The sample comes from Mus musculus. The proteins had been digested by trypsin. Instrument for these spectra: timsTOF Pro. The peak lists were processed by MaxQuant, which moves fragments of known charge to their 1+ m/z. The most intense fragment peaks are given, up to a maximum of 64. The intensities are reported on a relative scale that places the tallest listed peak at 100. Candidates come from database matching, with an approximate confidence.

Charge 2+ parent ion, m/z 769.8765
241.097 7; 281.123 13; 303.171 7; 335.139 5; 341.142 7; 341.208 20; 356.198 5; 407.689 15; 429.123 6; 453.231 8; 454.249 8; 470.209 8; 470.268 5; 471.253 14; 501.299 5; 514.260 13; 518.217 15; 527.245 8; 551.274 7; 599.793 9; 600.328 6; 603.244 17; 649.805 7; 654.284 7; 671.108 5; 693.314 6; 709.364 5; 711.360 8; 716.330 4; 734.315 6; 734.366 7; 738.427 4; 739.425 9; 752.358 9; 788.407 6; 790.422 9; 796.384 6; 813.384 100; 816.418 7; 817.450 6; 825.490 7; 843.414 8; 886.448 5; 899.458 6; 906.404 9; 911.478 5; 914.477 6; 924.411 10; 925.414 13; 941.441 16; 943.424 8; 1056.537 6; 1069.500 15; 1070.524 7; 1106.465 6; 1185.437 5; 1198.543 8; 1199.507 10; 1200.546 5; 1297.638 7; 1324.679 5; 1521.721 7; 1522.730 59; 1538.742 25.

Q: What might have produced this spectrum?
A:
  QLVEQQPIHMC(+57.02)R: 0.99

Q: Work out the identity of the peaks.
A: 813.384 y6, 603.244 y4, 941.441 y7, 1069.500 y8, 924.411 y7-NH3, 1198.543 y9, 453.231 b4-NH3, 1056.537 b9-NH3, 716.330 y5

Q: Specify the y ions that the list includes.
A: y4, y5, y6, y7, y8 and y9.